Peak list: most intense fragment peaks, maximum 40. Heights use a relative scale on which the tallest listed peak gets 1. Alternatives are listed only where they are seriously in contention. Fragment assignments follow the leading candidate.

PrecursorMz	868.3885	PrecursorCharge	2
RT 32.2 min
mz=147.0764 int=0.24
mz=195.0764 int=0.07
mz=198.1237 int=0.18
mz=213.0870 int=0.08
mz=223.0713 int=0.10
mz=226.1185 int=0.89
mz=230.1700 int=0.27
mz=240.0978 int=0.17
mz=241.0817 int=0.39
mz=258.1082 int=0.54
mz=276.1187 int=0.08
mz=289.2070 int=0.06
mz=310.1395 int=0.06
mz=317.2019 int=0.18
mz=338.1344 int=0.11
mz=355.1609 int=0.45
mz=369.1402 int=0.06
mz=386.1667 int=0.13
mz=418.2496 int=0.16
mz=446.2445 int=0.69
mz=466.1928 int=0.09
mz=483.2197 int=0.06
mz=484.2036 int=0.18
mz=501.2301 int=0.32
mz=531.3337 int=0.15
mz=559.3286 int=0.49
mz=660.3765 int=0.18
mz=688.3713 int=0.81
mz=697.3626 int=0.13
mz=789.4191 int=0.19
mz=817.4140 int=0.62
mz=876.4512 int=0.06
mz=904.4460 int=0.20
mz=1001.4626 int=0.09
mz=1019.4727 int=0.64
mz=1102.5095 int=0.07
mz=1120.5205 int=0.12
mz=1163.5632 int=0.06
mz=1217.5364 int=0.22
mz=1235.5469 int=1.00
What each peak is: y1 at 147.08 | y2 at 276.12 | y4 at 501.23 | b1 at 317.20 | b2 at 446.24 | b3 at 559.33 | b4 at 688.37 | b5 at 817.41 | b6 at 904.45 | b7 at 1019.47 | b8 at 1120.52 | b9 at 1235.55 | y2-H2O at 258.11 | y3-H2O at 386.17 | y4-H2O at 483.22 | y4-NH3 at 484.20 | b7-H2O at 1001.46 | b8-H2O at 1102.51 | b9-H2O at 1217.54 | a1 at 289.21 | a2 at 418.25 | a3 at 531.33 | a4 at 660.38 | a5 at 789.42 | a6 at 876.45 | int. PQ-CO at 198.12 | int. DP at 213.09 | int. PQ at 226.12 | int. PQE at 355.16 | whole tag at 230.17
Ranked matches:
1) [+229.1629]-SELEESDTDPQEQ: very strong
PTMs: a TMT 6/10/11-plex tag on the N-terminus | Theoretical neutral mass: 1734.7635 Da | Share of listed intensity explained: 88% | Bonds covered: 11 of 12 | Source protein: Basigin, isoform G (Bsg, Q7KTJ7) | Residues: 628-640 | Residues whose order the peaks leave open: P10-Q11

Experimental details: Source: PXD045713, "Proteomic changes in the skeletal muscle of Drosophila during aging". Species: Drosophila melanogaster. Recorded for this sample: run type: fraction series; strain: w1118; material: thorax (skeletal muscle), male; mixed conditions: age 1 week and 8 weeks; fraction: 8. Proteins were digested with trypsin. Setup: Orbitrap Fusion, HCD.